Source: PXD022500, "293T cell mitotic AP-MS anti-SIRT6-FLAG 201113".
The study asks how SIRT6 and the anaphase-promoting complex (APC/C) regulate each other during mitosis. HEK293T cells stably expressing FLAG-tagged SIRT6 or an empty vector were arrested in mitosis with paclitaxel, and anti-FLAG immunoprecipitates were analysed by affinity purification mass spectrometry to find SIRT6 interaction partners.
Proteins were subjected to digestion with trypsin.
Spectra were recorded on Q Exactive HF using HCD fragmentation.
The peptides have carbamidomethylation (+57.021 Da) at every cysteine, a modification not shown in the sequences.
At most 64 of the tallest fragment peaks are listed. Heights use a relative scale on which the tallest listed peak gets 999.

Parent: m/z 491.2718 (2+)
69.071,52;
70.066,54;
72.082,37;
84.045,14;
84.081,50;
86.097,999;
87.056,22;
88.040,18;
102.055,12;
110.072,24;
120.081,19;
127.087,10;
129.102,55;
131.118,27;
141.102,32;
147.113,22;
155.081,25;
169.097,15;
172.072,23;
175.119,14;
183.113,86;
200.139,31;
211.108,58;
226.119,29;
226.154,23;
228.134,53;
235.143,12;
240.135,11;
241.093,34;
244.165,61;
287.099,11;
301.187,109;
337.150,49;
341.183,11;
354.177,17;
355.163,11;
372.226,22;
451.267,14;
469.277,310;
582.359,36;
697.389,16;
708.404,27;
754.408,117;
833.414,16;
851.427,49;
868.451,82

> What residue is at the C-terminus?
K, that is, lysine.

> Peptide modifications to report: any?
Yes. Reportable: formylation on S4.

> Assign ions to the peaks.
70.066 P immonium | 84.081 K-NH3 immonium | 86.097 L/I immonium | 87.056 N immonium | 127.087 internal-GP-CO | 129.102 y1-H2O | 141.102 internal-PA-CO | 147.113 y1 | 155.081 internal-GP | 169.097 internal-PA | 172.072 internal-NG | 200.139 a2 | 211.108 b2-NH3 | 226.119 internal-PAG | 226.154 y2-H2O | 228.134 b2 | 235.143 y5++ | 244.165 y2 | 287.099 internal-NGS[Formyl] | 301.187 y3 | 372.226 y4 | 469.277 y5 | 582.359 y6 | 697.389 y7 | 754.408 y8 | 851.427 y9-NH3 | 868.451 y9

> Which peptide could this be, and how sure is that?
INGS[Formyl]IPAGPK
Probability: 90%

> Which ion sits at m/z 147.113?
m/z 147.113 corresponds to y1, i.e. the last residue (K), charge 1+.